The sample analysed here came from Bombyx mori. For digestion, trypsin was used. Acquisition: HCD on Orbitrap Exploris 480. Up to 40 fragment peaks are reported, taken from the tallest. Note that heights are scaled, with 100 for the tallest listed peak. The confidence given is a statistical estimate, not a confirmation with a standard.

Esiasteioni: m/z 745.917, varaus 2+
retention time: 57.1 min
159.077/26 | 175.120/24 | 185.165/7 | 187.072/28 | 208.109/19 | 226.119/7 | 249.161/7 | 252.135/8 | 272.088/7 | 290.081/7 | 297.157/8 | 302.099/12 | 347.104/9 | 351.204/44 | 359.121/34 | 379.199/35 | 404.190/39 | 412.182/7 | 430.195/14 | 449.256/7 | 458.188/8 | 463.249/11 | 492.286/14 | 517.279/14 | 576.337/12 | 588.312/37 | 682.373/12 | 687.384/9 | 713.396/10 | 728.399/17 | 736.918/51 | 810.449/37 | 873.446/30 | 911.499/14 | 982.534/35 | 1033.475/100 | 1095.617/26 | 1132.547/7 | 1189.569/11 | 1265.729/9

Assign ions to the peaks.
mz,ion
463.249,y5
576.337,y6
713.396,y7
810.449,y8
911.499,y9
982.534,y10
1095.617,y11
1265.729,y13
226.119,b2
297.157,b3
208.109,b2-H2O
379.199,b4-NH3
492.286,b5-NH3
449.256,b9-H2O++
736.918,precursor-H2O++

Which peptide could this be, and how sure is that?
* QPAVIATPHLGASTK (prob. 0.99)

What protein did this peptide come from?
D-3-phosphoglycerate dehydrogenase (bmphgdh, H9JRZ9), residues 382 to 396; the same sequence is also encoded elsewhere (other genes: 1).

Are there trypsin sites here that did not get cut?
Zero.

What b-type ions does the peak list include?
b2 and b3.